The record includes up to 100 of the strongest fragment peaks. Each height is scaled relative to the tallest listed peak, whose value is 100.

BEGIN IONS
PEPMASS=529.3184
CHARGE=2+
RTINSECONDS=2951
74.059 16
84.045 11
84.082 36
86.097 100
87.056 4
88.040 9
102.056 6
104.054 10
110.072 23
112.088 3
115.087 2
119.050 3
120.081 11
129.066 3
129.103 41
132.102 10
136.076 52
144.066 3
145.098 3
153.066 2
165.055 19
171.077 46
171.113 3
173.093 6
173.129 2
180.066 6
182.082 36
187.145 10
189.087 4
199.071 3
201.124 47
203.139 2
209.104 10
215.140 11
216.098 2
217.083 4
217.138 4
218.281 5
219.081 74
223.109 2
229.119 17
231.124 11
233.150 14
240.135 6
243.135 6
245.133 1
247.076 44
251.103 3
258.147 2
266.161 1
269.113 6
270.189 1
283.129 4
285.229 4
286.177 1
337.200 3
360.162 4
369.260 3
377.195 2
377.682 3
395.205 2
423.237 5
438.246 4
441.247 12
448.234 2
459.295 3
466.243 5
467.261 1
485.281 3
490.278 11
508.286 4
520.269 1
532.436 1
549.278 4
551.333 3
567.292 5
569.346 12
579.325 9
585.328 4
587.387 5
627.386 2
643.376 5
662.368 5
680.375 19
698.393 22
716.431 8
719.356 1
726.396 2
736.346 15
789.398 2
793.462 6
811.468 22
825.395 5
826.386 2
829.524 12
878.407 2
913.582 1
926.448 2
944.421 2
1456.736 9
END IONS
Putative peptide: DLLEKKQAL - leaning
Measured neutral mass: 1056.622 Da
Peaks accounted for:
- immonium E-18, 84.045
- immonium K-17, 84.082
- immonium L/I, 86.097
- a1, 88.040
- immonium E, 102.056
- y1, 132.102
- a2, 201.124
- y2, 203.139
- b2, 229.119
- y4, 459.295
- y5, 587.387
- y6, 716.431
- y7, 829.524

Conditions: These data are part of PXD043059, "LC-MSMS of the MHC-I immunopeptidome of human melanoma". Species: Homo sapiens. The sample: extract: MHC class I immunoprecipitated peptides. Take into account that no protease digestion was applied to these peptides. These spectra were measured on orbitrap.